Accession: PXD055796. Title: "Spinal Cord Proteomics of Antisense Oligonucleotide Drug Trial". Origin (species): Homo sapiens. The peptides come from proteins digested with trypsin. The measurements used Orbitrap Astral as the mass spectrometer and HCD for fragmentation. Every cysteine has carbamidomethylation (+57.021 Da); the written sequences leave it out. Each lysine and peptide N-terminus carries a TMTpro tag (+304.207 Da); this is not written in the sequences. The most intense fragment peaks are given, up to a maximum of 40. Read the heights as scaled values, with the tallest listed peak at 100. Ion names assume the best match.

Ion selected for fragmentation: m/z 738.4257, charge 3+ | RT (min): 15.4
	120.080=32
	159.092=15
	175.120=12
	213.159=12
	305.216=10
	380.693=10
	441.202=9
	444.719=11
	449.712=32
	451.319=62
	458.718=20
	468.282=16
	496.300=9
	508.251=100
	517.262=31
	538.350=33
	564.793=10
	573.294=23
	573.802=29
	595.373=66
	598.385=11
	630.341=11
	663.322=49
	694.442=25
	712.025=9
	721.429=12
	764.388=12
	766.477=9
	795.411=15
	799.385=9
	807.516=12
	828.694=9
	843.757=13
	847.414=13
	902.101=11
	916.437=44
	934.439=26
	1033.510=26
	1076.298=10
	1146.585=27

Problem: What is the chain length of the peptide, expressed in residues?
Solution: Length: 15 residues.

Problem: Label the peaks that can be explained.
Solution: 451.319 -> y1 | 538.350 -> y2 | 595.373 -> y3 | 694.442 -> y4 | 807.516 -> y5 | 663.322 -> b3 | 847.414 -> b5 | 934.439 -> b6 | 1033.510 -> b7 | 1146.585 -> b8 | 916.437 -> b6-H2O | 213.159 -> VL internal | 120.080 -> Imm-F | 305.216 -> whole tag

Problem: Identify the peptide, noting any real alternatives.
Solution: ENDPSSVLLFLVGSK (99%)